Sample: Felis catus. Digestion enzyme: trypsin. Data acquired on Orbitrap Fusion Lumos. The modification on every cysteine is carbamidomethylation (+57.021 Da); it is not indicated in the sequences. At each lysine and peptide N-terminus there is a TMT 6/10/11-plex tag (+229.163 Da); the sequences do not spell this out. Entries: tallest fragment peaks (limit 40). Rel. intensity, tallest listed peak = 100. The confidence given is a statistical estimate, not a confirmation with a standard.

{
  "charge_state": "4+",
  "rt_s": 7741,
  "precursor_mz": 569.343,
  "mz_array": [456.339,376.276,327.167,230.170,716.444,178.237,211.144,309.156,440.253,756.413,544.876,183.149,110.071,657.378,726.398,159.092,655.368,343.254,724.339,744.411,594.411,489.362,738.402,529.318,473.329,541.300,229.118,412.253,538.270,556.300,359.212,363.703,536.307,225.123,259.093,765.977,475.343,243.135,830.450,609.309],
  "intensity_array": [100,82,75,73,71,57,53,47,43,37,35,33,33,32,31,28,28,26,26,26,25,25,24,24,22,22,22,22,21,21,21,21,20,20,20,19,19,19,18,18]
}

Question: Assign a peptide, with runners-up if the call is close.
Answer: EIGQSVDEVEKLIK (confidence 0.99)

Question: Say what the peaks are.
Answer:
ion	m/z
whole tag	230.170
b1	359.212
y1	376.276
y2	489.362
b3	529.318
y5²⁺	544.876
y6²⁺	594.411
b4	657.378
y8²⁺	716.444
b5-H2O	726.398
b5	744.411
y9²⁺	765.977

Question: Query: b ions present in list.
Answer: b1, b3, b4 and b5.

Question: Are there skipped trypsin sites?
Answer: The count is 1, after K11.

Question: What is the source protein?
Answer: Spectrin beta chain (SPTBN1, A0ABI7VQT8), residues 2046 to 2059.

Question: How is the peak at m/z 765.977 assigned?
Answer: m/z 765.977 is assigned as y9²⁺, that is, the last 9 residues (VDEVEKLIK), charge 2+.